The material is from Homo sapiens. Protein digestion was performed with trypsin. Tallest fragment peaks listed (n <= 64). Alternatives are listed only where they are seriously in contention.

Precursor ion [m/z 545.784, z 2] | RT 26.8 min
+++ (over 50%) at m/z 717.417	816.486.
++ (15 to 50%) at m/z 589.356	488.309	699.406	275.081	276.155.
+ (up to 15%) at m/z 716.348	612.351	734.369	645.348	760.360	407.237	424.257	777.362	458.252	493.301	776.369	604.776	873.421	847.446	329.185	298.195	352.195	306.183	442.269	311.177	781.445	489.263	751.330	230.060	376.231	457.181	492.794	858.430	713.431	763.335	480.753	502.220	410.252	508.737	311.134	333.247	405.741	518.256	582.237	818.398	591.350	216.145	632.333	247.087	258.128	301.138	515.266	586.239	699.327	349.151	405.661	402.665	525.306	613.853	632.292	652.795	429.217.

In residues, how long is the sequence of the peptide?
The peptide has 9 residues.

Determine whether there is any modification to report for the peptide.
Yes. The peptide carries the following: carbamidomethylation on the N-terminus and carbamidomethylation on C2.

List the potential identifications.
#1 [Carbamidomethyl]-GC[Carbamidomethyl]VQTLVEK - 0.85
#2 anything else - 0.15

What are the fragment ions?
mz,ion
247.09,a2
275.08,b2
276.16,y2
329.19,internal VQT
442.27,internal VQTL
488.31,y4
586.24,b5-NH3
589.36,y5
699.41,y6-H2O
716.35,b6
717.42,y6
816.49,y7

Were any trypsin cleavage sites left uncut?
None present.

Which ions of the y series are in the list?
y2, y4, y5, y6 and y7.

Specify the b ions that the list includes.
b2 and b6.

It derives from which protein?
Transportin-3 (TNPO3, Q9Y5L0), residues 124 to 132.